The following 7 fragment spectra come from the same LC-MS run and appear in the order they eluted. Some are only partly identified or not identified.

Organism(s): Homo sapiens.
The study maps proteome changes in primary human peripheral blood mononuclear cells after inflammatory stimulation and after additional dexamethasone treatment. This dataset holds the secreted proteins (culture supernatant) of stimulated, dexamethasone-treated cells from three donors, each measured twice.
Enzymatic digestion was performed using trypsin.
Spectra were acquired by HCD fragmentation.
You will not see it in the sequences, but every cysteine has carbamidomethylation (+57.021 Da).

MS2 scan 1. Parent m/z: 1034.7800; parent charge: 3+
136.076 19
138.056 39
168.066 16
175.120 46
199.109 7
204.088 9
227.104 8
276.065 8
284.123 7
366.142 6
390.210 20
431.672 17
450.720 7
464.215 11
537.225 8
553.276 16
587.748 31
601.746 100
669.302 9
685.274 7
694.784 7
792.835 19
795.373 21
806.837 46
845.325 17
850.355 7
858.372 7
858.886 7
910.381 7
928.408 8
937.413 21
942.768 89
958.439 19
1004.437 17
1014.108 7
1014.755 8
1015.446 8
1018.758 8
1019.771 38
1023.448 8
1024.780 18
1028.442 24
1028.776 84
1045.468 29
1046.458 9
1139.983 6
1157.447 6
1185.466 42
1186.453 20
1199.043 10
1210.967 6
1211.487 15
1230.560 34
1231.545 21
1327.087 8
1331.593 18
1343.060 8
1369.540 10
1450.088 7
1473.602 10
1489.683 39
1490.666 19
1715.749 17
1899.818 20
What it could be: {"CDNCRRPGGEPSPEGTTGQSYNQYSQR picked at isotope +1": "90%"}
Modified residues: only the fixed ones
Residues the ladder does not order: C1-D2, N3-R6, P7-G9, P11-S12, P13-E14, G15-T16, G18-Q19, N22-Q23, S25-Q26
Peak identities:
imm(Y)	136.076
y_1	175.120
int(EP-CO)	199.109
int(EP)	227.104
b_2	276.065
int(GEP)	284.123
y_3	390.210
b_6^2+	431.672
b_9^2+	537.225
y_4	553.276
b_10^2+	601.746
b_12-NH3^2+	685.274
y_6	795.373
b_14^2+	806.837
b_6-NH3	845.325
y_15^2+	858.372
y_7	958.439
prec-H2O^3+	1028.442
prec-NH3^3+	1028.776
y_8	1045.468
b_10-NH3	1185.466
y_10	1230.560
y_11	1331.593
b_12-NH3	1369.540
y_13	1489.683
y_15	1715.749
y_17	1899.818

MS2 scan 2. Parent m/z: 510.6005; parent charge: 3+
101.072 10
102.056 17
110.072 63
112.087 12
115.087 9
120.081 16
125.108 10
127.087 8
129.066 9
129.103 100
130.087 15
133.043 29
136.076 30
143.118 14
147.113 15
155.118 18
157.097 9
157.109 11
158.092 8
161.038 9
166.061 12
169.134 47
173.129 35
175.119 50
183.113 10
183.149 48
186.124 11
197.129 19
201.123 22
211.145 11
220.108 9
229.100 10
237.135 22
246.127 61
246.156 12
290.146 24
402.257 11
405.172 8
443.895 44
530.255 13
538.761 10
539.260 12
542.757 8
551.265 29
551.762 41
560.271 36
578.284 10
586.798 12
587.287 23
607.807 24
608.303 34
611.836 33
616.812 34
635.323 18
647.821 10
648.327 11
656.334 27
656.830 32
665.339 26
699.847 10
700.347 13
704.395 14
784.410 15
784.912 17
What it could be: {"LSPLGEEMRDRAR": "99%"}
Modified residues: none
Residues the ladder does not order: L1-S2, G5-D10
Peak identities:
imm(E)	102.056
imm(R-NH3)	112.087
y_1-H2O	157.109
y_1-NH3	158.092
a_2	173.129
y_1	175.119
b_2-H2O	183.113
b_2	201.123
y_2	246.156
y_3	402.257
y_11^3+	443.895
y_9-H2O^2+	551.265
y_9-NH3^2+	551.762
y_9^2+	560.271
y_10-H2O^2+	607.807
y_10-NH3^2+	608.303
y_10^2+	616.812
y_11-H2O^2+	656.334
y_11-NH3^2+	656.830
y_11^2+	665.339
y_12-H2O^2+	699.847
y_12-NH3^2+	700.347

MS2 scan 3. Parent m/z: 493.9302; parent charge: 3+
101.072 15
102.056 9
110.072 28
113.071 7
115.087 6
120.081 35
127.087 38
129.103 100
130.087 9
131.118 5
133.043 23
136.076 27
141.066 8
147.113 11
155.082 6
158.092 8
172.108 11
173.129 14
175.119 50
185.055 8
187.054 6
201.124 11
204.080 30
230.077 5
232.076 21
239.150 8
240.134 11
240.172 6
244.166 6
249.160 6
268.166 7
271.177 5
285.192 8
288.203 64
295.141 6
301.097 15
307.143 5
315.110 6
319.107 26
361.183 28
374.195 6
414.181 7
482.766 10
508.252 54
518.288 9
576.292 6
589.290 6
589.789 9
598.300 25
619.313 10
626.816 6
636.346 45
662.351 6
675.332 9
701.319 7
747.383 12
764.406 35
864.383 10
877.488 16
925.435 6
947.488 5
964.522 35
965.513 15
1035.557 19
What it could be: {"(+43.01)-LKCASLQKFGER": "99%"}
Modified residues: carbamylation on the N-terminus
Residues the ladder does not order: G10-E11
Peak identities:
imm(Q)	101.072
imm(E)	102.056
imm(F)	120.081
a_1	129.103
imm(C(cam))	133.043
y_1-NH3	158.092
int(SL-CO)	173.129
y_1	175.119
int(SL)	201.124
int(CA-CO)	204.080
int(CA)	232.076
b_2-NH3	268.166
b_2	285.192
int(CAS-H2O)	301.097
int(CAS)	319.107
y_3	361.183
y_6-NH3^2+	374.195
y_8^2+	482.766
y_4	508.252
y_9^2+	518.288
y_10-H2O^2+	589.290
y_10-NH3^2+	589.789
y_10^2+	598.300
y_5	636.346
y_11^2+	662.351
y_6-NH3	747.383
y_6	764.406
y_7	877.488
y_8-NH3	947.488
y_8	964.522
y_9	1035.557

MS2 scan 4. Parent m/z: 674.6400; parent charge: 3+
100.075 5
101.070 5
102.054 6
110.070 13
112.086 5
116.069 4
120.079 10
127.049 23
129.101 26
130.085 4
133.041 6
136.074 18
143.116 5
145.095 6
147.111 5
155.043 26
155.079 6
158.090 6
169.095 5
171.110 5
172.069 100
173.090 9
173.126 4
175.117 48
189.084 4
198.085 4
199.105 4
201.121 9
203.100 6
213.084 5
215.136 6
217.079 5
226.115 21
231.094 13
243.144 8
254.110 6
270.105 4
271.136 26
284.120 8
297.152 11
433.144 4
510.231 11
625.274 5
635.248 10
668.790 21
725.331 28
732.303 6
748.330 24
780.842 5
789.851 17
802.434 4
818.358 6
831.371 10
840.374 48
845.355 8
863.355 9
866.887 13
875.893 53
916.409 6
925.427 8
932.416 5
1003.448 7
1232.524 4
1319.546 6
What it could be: {"GNVATEISTERDLGQCDR picked at isotope +1": "90%"}
Modified residues: only the fixed ones
Residues the ladder does not order: G1-N2, T9-E10, G14-D17
Peak identities:
imm(Q)	101.070
imm(E)	102.054
imm(R-NH3)	112.086
imm(C(cam))	133.041
int(VA-CO)	143.116
int(AT-CO)	145.095
b_2-NH3	155.043
int(AT-H2O)	155.079
y_1-NH3	158.090
int(VA)	171.110
b_2	172.069
int(AT)	173.090
int(IS-CO)	173.126
y_1	175.117
int(ST)	189.084
int(IS)	201.121
int(TE-CO)	203.100
int(TE-H2O)	213.084
y_3-NH3^2+	217.079
int(TE)	231.094
a_3	243.144
b_3-NH3	254.110
b_3	271.136
y_3-NH3	433.144
y_8^2+	510.231
y_10^2+	625.274
y_5	635.248
y_11^2+	668.790
y_12^2+	725.331
y_6	748.330
y_13-H2O^2+	780.842
y_13^2+	789.851
y_14-H2O^2+	831.371
y_14^2+	840.374
y_7	863.355
y_15-H2O^2+	866.887
y_15^2+	875.893
y_16^2+	925.427
y_10-NH3	1232.524
y_11-NH3	1319.546

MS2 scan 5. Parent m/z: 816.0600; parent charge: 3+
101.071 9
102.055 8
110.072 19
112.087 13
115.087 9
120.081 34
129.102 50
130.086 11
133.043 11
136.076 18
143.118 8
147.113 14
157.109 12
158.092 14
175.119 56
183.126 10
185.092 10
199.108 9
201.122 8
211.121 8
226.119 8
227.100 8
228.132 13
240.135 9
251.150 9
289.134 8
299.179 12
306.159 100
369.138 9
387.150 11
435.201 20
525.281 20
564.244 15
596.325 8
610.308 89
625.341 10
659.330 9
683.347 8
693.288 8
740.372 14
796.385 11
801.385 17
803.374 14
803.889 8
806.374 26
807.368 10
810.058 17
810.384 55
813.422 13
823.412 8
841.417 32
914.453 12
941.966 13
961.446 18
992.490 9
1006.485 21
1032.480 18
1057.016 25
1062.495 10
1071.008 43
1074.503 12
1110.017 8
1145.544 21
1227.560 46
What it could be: {"RAAPEASGTPSSDAVSRLEEEMR": "99%"}
Modified residues: none
Residues the ladder does not order: P4-E5, A6-S7, P10-D13, A14-R17
Peak identities:
imm(E)	102.055
imm(R-NH3)	112.087
y_1-H2O	157.109
y_1-NH3	158.092
y_1	175.119
int(PS)	185.092
int(TP)	199.108
b_2-NH3	211.121
int(AAP)	240.135
y_2-NH3	289.134
b_3	299.179
y_2	306.159
int(PSSD)	387.150
y_3	435.201
b_5	525.281
y_4	564.244
y_10^2+	610.308
b_7	683.347
y_5	693.288
b_8	740.372
y_14^2+	803.374
y_6	806.374
prec-H2O^3+	810.058
prec-NH3^3+	810.384
a_9	813.422
b_9-H2O	823.412
b_9	841.417
b_19^2+	941.966
y_18^2+	961.446
b_20^2+	1006.485
y_8-NH3	1032.480
b_21-NH3^2+	1062.495
b_21^2+	1071.008
y_20^2+	1074.503
y_21^2+	1110.017
y_22^2+	1145.544
b_13	1227.560

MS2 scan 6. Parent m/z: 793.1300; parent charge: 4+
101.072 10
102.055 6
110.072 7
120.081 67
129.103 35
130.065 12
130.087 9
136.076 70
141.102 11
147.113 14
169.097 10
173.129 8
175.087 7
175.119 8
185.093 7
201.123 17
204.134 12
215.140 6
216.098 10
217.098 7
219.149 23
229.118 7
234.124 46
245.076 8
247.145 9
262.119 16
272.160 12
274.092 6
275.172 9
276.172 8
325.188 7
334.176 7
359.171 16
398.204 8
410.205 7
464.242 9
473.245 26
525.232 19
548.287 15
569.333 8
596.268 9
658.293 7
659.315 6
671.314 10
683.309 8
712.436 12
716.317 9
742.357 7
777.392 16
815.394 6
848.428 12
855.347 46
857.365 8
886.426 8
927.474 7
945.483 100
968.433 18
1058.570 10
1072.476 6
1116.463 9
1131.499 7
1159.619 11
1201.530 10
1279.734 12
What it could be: {"NFPPSQDASGDLYTTSSQ(+0.98)LTLPATQCLAGK": "70%", "NFPPSQDASGDLYTTSSQLTLPATQCLAGK picked at isotope +1": "15%"}
The 1 Da shift has two readings: isotope or deamidation.
Peak identities, assuming the first:
imm(Q)	101.072
imm(F)	120.081
y_1-H2O	129.103
y_1-NH3	130.087
imm(Y)	136.076
int(PA-CO)	141.102
y_1	147.113
int(PA)	169.097
int(PS)	185.093
int(DL-CO)	201.123
y_2	204.134
int(LT)	215.140
int(SQ)	216.098
int(DL)	229.118
a_2	234.124
b_2	262.119
y_3	275.172
b_3	359.171
int(PATQ)	398.204
int(PPSQ)	410.205
y_9-H2O^2+	464.242
y_9^2+	473.245
int(PPSQD)	525.232
y_5	548.287
int(PPSQDA)	596.268
y_6-NH3	659.315
b_6	671.314
y_7	777.392
y_8	848.428
y_9-H2O	927.474
y_9	945.483
y_10	1058.570
b_11	1116.463
y_11	1159.619

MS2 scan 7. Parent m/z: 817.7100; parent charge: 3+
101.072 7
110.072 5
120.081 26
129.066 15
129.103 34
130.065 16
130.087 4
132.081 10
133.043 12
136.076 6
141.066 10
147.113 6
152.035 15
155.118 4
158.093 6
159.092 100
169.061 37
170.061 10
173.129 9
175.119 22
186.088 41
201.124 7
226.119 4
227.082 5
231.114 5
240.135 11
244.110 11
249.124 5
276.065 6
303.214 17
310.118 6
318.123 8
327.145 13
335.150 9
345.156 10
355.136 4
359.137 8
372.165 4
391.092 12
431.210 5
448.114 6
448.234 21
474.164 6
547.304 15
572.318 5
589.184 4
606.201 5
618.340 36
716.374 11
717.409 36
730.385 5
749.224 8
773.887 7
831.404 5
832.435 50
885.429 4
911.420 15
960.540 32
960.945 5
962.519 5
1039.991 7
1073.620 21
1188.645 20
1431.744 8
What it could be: {"GQWGTVCDDGWDIKDVAVLCR picked at isotope +1": "90%"}
Modified residues: only the fixed ones
Residues the ladder does not order: G1-Q2, G4-T5, G10-W11
Peak identities:
imm(Q)	101.072
imm(C(cam))	133.043
a_2	158.093
imm(W)	159.092
b_2-NH3	169.061
int(TV-CO)	173.129
y_1	175.119
b_2	186.088
int(TV)	201.124
int(WG)	244.110
int(CD)	276.065
y_2-NH3	318.123
int(WGT-H2O)	327.145
y_2	335.150
int(WGT)	345.156
b_3-NH3	355.136
int(DGW)	359.137
b_3	372.165
int(CDD)	391.092
y_3-NH3	431.210
int(CDDG)	448.114
y_3	448.234
int(DDGW)	474.164
y_4	547.304
y_5	618.340
y_12^2+	716.374
y_6	717.409
y_13^2+	773.887
y_14^2+	831.404
y_7	832.435
y_15^2+	911.420
y_8	960.540
y_16^2+	960.945
y_18^2+	1039.991
y_9	1073.620
y_10	1188.645
y_12	1431.744